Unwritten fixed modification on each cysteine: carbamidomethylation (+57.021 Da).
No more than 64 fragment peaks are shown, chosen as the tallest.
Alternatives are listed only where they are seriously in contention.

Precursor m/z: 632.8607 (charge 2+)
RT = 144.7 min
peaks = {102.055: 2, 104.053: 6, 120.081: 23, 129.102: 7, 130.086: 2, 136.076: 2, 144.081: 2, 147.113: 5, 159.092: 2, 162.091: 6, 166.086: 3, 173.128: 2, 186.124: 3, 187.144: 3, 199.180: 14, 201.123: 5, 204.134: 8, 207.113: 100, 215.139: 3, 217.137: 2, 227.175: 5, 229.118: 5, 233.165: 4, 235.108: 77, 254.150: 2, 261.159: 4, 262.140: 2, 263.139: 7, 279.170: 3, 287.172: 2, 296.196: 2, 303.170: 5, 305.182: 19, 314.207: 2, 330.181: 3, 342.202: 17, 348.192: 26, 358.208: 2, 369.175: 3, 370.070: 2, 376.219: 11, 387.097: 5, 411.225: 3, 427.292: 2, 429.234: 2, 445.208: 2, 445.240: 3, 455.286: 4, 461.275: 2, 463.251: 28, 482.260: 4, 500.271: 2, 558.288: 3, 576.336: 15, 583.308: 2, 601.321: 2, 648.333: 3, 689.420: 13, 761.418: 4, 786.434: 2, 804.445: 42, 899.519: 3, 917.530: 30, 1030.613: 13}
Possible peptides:
1. SFLLDLLSATGK (0.99)
Chemical formula: C58H97N13O18 | Mass error: -0.5 ppm | Source protein: RNA helicase (LOC127378872, A0A8P4K5I0) | Measured neutral mass: 1263.707 Da | Order not shown by the fragments: S1-F2
Ions assigned:
| m/z | ion |
|---|---|
| 147.113 | y1 |
| 204.134 | y2 |
| 305.182 | y3 |
| 376.219 | y4 |
| 463.251 | y5 |
| 576.336 | y6 |
| 689.420 | y7 |
| 804.445 | y8 |
| 917.530 | y9 |
| 1030.613 | y10 |
| 235.108 | b2 |
| 348.192 | b3 |
| 461.275 | b4 |
| 129.102 | y1-H2O |
| 130.086 | y1-NH3 |
| 186.124 | y2-H2O |
| 287.172 | y3-H2O |
| 358.208 | y4-H2O |
| 445.240 | y5-H2O |
| 786.434 | y8-H2O |
| 899.519 | y9-H2O |
| 330.181 | b3-H2O |
| 558.288 | b5-H2O |
| 207.113 | a2 |
| 173.128 | int. LS-CO |
| 199.180 | int. LL-CO |
| 201.123 | int. LS |
| 227.175 | int. LL |
| 229.118 | int. LD |
| 233.165 | int. FL-CO |
| 261.159 | int. FL |
| 296.196 | int. LLS-H2O |
| 314.207 | int. LLS |
| 342.202 | int. LLD |
| 429.234 | int. DLLS |
| 455.286 | int. LLDL |
| 120.081 | imm. F |

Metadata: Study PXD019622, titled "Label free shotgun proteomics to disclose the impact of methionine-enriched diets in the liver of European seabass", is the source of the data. The sample was sourced from Dicentrarchus labrax. European seabass juveniles were fed plant-based diets with four dietary methionine levels (0.77%, 1%, 1.36% and 1.66% w/w; 1% is the reference diet) for 85 days in triplicate tanks. Liver proteomes of three fish per tank (nine per diet) were compared by label-free shotgun proteomics to assess the hepatic response to methionine supplementation. Recorded for this sample: material: liver; time: 85 days of feeding. Cleaved with trypsin. The spectra were recorded on Q Exactive.